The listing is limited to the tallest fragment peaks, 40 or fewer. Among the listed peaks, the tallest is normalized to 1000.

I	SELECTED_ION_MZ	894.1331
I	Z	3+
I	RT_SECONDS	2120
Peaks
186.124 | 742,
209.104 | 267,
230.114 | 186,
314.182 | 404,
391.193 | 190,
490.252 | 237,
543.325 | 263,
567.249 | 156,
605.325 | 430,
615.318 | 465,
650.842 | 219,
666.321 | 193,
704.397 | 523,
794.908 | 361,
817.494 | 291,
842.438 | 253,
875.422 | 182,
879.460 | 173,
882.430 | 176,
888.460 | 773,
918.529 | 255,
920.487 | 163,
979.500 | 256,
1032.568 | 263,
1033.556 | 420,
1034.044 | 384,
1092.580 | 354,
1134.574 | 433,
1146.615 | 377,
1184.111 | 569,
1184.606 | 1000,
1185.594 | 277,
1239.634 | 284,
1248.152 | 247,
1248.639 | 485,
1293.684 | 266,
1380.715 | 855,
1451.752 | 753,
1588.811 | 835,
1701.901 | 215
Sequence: [Carbamidomethyl]-KQVSDGVAHIHASFNNTIVTITDR (confidence 0.45); else K[Carbamidomethyl]QVSDGVAHIHASFNNTIVTITDR (confidence 0.40)
The site of the modification is ambiguous.
Observed mass: 2679.377 Da
Assignments (first sequence): 391.19 -> y3, 605.33 -> y5, 704.40 -> y6, 918.53 -> y8, 1032.57 -> y9, 1146.62 -> y10, 1293.68 -> y11, 1380.72 -> y12, 1451.75 -> y13, 1588.81 -> y14, 794.91 -> y14^2, 1701.90 -> y15, 1033.56 -> y19^2, 1134.57 -> y21^2, 1184.11 -> y22^2, 1248.15 -> y23^2, 186.12 -> b1, 314.18 -> b2, 615.32 -> b5, 842.44 -> b8, 979.50 -> b9, 490.25 -> b9^2, 1092.58 -> b10, 650.84 -> b12^2, 1239.63 -> y23-17^2, 888.46 -> precursor-17^3, 209.10 -> internal AH, 1184.61 -> y22^2+i

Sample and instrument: Sample conditions: method: data-dependent acquisition. Cleaved with trypsin. Frag. method: HCD.